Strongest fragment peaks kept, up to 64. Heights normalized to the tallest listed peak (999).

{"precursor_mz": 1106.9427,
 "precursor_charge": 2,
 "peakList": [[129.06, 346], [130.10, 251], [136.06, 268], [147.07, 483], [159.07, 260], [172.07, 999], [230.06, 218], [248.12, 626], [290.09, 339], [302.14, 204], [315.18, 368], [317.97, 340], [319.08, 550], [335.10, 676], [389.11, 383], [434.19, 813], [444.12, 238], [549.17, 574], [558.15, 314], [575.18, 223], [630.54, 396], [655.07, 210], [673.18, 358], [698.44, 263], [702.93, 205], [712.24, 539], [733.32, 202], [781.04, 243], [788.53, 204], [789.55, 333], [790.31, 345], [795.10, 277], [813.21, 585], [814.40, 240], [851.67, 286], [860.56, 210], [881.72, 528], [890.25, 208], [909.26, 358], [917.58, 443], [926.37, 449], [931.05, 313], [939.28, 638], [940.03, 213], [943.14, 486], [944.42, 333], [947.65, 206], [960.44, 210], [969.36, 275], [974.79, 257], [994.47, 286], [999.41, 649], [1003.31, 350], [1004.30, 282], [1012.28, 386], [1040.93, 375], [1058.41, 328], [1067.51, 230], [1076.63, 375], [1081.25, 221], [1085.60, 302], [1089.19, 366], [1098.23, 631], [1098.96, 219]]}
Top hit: Q(deam)Y(ph)ANDNGVDGVWTYDDATK
Match confidence: uncertain
Runners-up: QY(ph)ANDN(deam)GVDGVWTYDDATK (outside chance); QY(ph)AN(deam)DNGVDGVWTYDDATK (outside chance)
Too few site-determining ions to place the modification firmly.
Measured neutral mass: 2211.871 Da
Marked peaks (top candidate): 129.06 [y_1-H2O] | 136.06 [Y immonium] | 147.07 [y_1] | 159.07 [W immonium] | 230.06 [y_2-H2O] | 248.12 [y_2] | 302.14 [y_3-NH3] | 319.08 [y_3] | 434.19 [y_4] | 444.12 [b_3] | 549.17 [y_5] | 558.15 [b_4] | 655.07 [b_5-H2O] | 673.18 [b_5] | 712.24 [y_6] | 813.21 [y_7] | 814.40 [y_7 13C] | 943.14 [b_8] | 999.41 [y_8] | 1058.41 [b_9]

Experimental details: The sample originates from Plasmodium berghei anka. Fragments were measured at unit resolution, so match them within 0.5 m/z.